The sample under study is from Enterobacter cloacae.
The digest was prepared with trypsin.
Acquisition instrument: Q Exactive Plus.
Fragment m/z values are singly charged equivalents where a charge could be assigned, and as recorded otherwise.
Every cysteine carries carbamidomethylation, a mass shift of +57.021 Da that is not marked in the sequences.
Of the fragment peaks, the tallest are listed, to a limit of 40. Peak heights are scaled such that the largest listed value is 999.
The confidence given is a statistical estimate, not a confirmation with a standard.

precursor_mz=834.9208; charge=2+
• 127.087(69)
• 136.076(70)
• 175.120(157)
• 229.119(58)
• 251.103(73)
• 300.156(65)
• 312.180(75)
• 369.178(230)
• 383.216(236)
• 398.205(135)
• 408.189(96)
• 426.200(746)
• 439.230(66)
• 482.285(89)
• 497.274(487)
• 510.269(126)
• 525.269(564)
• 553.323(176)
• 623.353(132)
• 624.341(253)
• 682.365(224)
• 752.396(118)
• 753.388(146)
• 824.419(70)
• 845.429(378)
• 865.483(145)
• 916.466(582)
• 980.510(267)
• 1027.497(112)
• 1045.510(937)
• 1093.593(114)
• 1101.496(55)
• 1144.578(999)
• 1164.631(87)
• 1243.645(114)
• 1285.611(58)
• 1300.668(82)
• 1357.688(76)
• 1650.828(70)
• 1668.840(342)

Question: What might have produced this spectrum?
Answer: [-17.0265]-QSLGGVVEAYEAVAHR
Estimated confidence: high, 99%

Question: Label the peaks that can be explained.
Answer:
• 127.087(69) ?
• 136.076(70) immonium Y
• 175.120(157) y1
• 229.119(58) internal VE
• 251.103(73) ?
• 300.156(65) internal VEA
• 312.180(75) y2
• 369.178(230) b4
• 383.216(236) y3
• 398.205(135) a5
• 408.189(96) b5-H2O
• 426.200(746) b5
• 439.230(66) ?
• 482.285(89) y4
• 497.274(487) a6
• 510.269(126) ?
• 525.269(564) b6
• 553.323(176) y5
• 623.353(132) ?
• 624.341(253) b7
• 682.365(224) y6
• 752.396(118) ?
• 753.388(146) ?
• 824.419(70) b9
• 845.429(378) y7
• 865.483(145) ?
• 916.466(582) y8
• 980.510(267) ?
• 1027.497(112) y9-H2O
• 1045.510(937) y9
• 1093.593(114) ?
• 1101.496(55) ?
• 1144.578(999) y10
• 1164.631(87) ?
• 1243.645(114) y11
• 1285.611(58) ?
• 1300.668(82) y12
• 1357.688(76) ?
• 1650.828(70) ?
• 1668.840(342) parent